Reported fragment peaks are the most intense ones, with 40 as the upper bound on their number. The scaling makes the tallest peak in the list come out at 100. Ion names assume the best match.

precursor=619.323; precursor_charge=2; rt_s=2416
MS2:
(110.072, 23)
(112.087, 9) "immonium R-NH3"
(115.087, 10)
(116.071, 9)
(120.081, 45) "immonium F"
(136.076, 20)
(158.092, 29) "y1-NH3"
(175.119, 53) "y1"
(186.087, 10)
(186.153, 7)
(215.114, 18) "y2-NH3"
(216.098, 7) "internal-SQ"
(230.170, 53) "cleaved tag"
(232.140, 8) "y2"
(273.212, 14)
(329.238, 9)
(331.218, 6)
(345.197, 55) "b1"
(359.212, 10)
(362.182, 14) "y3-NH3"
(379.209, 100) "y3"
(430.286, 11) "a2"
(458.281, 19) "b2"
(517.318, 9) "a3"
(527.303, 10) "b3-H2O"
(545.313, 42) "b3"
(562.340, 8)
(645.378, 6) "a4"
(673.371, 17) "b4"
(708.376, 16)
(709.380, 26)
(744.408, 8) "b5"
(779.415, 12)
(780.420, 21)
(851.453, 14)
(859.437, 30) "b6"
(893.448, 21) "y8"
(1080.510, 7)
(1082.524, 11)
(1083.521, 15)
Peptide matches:
1. (tmt)-DLSQADFGR, 99%
Modified residues: a TMT 6/10/11-plex tag on the N-terminus; Elemental formula: C50[13C]4H85N14[15N]O18; Calculated mass: 1236.6302 Da; Share of listed intensity explained: 69%; Protein: Adenosylhomocysteinase (KIW84_071912, A0A9D4VK01); Species: Pisum sativum; Observed mass: 1236.631 Da; Residues whose order the peaks leave open: none

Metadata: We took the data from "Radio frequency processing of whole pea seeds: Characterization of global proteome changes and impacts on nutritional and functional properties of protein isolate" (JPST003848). The sample analysed here came from Lathyrus oleraceus subsp. oleraceus. Experimental condition: material: seed protein isolate. Enzyme: trypsin. Instrument: Q Exactive; fragmentation: HCD.